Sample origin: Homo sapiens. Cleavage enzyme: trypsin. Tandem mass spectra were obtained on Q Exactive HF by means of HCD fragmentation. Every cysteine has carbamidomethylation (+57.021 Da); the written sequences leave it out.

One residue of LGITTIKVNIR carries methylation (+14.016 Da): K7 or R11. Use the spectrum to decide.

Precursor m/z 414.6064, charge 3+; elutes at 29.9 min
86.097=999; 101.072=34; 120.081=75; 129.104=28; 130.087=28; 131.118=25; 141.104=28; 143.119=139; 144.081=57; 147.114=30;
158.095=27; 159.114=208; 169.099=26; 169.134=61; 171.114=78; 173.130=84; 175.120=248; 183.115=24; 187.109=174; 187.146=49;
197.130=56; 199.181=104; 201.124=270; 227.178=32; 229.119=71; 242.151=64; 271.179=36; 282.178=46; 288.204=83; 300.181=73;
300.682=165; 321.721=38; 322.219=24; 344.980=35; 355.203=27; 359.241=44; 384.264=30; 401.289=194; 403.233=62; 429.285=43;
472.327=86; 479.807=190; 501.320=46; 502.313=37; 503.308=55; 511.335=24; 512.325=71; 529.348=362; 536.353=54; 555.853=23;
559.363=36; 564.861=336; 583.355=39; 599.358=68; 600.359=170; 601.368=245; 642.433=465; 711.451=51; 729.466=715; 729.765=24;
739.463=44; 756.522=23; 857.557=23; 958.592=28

It sits on K7: LGITTIK(+14.02)VNIR. Ion evidence (y1 at 175.120, y2 at 288.204 and y4 at 501.320) fits K7, not R11.

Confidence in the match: highly likely, 90%
Identified fragments: imm(L/I) (86.097), a2 (143.119), y1-NH3 (158.095), b2 (171.114), y1 (175.120), y2-NH3 (271.179), y2 (288.204), y5^2 (322.219), y7^2 (429.285), y8^2 (479.807), y4 (501.320), y9^2 (536.353), y10-H2O^2 (555.853), y10^2 (564.861), y6 (756.522), y7 (857.557)